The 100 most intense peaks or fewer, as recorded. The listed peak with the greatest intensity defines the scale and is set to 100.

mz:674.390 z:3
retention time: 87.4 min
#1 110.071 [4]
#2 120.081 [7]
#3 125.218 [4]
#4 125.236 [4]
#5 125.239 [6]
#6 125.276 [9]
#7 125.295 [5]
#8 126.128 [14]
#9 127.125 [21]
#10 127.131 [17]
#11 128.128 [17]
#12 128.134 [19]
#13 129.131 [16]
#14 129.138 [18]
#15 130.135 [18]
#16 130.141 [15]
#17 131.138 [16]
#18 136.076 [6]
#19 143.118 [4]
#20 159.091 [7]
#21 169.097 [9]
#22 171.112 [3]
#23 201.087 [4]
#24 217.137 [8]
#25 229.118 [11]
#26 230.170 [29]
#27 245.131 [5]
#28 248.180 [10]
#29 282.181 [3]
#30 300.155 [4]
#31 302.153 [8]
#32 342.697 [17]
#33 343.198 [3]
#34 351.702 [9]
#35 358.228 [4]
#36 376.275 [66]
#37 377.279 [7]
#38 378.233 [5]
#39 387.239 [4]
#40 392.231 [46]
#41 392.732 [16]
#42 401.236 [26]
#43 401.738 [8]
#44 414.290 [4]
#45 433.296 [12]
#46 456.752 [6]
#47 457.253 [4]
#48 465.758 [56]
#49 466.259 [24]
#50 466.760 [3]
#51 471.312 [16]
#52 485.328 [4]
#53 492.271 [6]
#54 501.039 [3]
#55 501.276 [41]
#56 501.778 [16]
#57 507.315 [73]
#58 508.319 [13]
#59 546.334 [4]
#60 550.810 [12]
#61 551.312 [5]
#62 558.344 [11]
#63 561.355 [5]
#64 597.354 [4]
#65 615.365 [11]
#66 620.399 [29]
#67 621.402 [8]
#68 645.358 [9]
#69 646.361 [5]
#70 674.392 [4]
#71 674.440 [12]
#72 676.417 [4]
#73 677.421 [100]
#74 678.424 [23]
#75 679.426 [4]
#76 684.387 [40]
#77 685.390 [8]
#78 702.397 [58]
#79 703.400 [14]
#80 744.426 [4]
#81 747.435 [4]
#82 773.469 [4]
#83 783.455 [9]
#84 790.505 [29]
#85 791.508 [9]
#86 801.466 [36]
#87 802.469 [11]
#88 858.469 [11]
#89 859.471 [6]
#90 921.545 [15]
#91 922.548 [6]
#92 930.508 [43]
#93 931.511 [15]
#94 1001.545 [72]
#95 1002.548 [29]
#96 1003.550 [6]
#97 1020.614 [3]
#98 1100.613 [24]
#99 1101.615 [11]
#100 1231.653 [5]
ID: (tmt)-GALSGSVEAVMLGLMK(tmt), confident
Modifications: a TMT 6/10/11-plex tag on the N-terminus and a TMT 6/10/11-plex tag on K16
Elemental formula: C83[13C]8H159N19[15N]2O25S2
Intensity explained: 70%
Identified fragments:
m/z 126.128: reporter
m/z 127.125: reporter
m/z 127.131: reporter
m/z 128.128: reporter
m/z 128.134: reporter
m/z 129.131: reporter
m/z 129.138: reporter
m/z 130.135: reporter
m/z 130.141: reporter
m/z 131.138: reporter
m/z 143.118: int(AV-CO)
m/z 171.112: int(AV)
m/z 201.087: int(EA)
m/z 217.137: int(ML-CO)
m/z 229.118: int(VE)
m/z 230.170: tag ion
m/z 245.131: int(ML)
m/z 300.155: int(VEA)
m/z 302.153: int(AVM)
m/z 358.228: b2
m/z 376.275: y1
m/z 377.279: y1 iso1
m/z 387.239: y5-NH3(2+)
m/z 471.312: b3
m/z 507.315: y2
m/z 508.319: y2 iso1
m/z 546.334: y8(2+)
m/z 558.344: b4
m/z 597.354: b5-H2O
m/z 615.365: b5
m/z 620.399: y3
m/z 621.402: y3 iso1
m/z 674.392: precursor(3+)
m/z 677.421: y4
m/z 678.424: y4 iso1
m/z 679.426: y4 iso2
m/z 684.387: b6-H2O
m/z 685.390: b6-H2O iso1
m/z 702.397: b6
m/z 703.400: b6 iso1
m/z 773.469: a7
m/z 783.455: b7-H2O
m/z 790.505: y5
m/z 791.508: y5 iso1
m/z 801.466: b7
m/z 802.469: b7 iso1
m/z 921.545: y6
m/z 922.548: y6 iso1
m/z 930.508: b8
m/z 931.511: b8 iso1
m/z 1001.545: b9
m/z 1002.548: b9 iso1
m/z 1003.550: b9 iso2
m/z 1020.614: y7
m/z 1100.613: b10
m/z 1101.615: b10 iso1
m/z 1231.653: b11

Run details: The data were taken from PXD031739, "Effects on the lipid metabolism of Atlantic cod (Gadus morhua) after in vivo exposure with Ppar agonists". The sample originates from Gadus morhua. Conditions of this sample: material: liver. The proteins had been digested by trypsin. The spectra come from Q Exactive, and fragmentation was by HCD.